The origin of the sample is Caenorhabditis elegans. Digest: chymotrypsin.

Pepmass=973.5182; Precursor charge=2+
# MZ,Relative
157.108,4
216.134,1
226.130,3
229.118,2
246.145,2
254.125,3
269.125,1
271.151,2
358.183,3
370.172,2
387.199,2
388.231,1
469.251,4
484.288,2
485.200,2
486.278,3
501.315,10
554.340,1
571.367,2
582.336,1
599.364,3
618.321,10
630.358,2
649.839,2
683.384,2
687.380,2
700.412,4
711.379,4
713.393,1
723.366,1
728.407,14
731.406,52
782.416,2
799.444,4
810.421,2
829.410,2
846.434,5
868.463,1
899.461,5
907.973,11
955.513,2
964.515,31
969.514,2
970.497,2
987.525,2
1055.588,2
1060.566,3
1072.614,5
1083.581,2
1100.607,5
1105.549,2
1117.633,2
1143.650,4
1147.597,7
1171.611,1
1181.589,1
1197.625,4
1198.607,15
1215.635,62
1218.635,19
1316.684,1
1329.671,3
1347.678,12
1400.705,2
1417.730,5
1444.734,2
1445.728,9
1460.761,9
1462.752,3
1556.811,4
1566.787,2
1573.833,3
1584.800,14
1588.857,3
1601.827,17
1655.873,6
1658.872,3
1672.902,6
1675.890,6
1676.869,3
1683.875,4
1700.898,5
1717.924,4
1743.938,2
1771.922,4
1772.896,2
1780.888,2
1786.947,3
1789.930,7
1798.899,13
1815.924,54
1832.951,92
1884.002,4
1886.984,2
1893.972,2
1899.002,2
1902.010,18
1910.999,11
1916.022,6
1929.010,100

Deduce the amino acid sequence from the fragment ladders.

With m/z 973.5182 and charge 2+, the precursor has a neutral mass of 1945.022 Da.

y ions in order from the C-terminus, measured from water plus a proton (19.018):
y2 246.145: +227.127 = a gap consistent with A + R, or L/I + N, or Q + V
y4 501.315: +255.170 = a gap consistent with R + V
y5 630.358: +129.043 = E
y6 731.406: +101.048 = T
y7 846.434: +115.028 = D
y9 1060.566: +214.132 = a gap consistent with L/I + T
y10 1147.597: +87.031 = S
y11 1218.635: +71.038 = A
y12 1347.678: +129.043 = E
y13 1460.761: +113.083 = L/I
y14 1588.857: +128.096 = K
y15 1675.890: +87.033 = S
y16 1789.930: +114.040 = N
What is left from the last y ion to MH+: 156.10 = R

Starting from a proton (1.007), the b series reads from the N-terminus:
b2 271.151: +270.144 = a gap consistent with N + R
b3 358.183: +87.032 = S
b4 486.278: +128.095 = K
b5 599.364: +113.086 = L/I
b6 728.407: +129.043 = E
b7 799.444: +71.037 = A
b9 987.525: +188.081 = a gap consistent with G + M, or S + T
b10 1100.607: +113.082 = L/I
b11 1215.635: +115.028 = D
b12 1316.684: +101.049 = T
b13 1445.728: +129.044 = E
b14 1601.827: +156.099 = R
b15 1700.898: +99.071 = V
Subtract the last b ion from the whole peptide (MH+, less water): 227.12 = a gap consistent with A + R, or L/I + N, or Q + V

From b 987.525, y 1060.566 and the neutral mass: 101.05 = T

Together the steps give RNSKLEASTLDTERV<227.127>, with each open stretch written as its mass. Any L could be I.

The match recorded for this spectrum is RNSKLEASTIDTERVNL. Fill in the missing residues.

NL accounts for the 227.127 gap (calc. 227.127).
Whole peptide: calculated 1945.023 Da, measured 1945.022.

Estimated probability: 99%
Peak identities:
y2 246.145
y4 501.315
y5 630.358
y6 731.406
y7 846.434
y9 1060.566
y10 1147.597
y11 1218.635
y12 1347.678
y13 1460.761
y14 1588.857
y15 1675.890
y16 1789.930
b2 271.151
b3 358.183
b4 486.278
b5 599.364
b6 728.407
b7 799.444
b9 987.525
b10 1100.607
b11 1215.635
b12 1316.684
b13 1445.728
b13^2 723.366
b14 1601.827
b15 1700.898
b16^2 907.973
y2-NH3 229.118
y4-NH3 484.288
y6-H2O 713.393
y7-NH3 829.410
y12-H2O 1329.671
y15-NH3 1658.872
y16-H2O 1771.922
y16-NH3 1772.896
b2-NH3 254.125
b4-NH3 469.251
b5-NH3 582.336
b6-NH3 711.379
b7-NH3 782.416
b8-H2O 868.463
b9-H2O 969.514
b9-NH3 970.497
b10-NH3 1083.581
b11-H2O 1197.625
b11-NH3 1198.607
b12-H2O^2 649.839
b14-NH3 1584.800
b15-NH3 1683.875
b16-NH3^2 899.461
a5 571.367
a6 700.412
a10 1072.614
a13 1417.730
a14 1573.833
a15 1672.902
p-H2O^2 964.515
internal SK 216.134
internal TER 387.199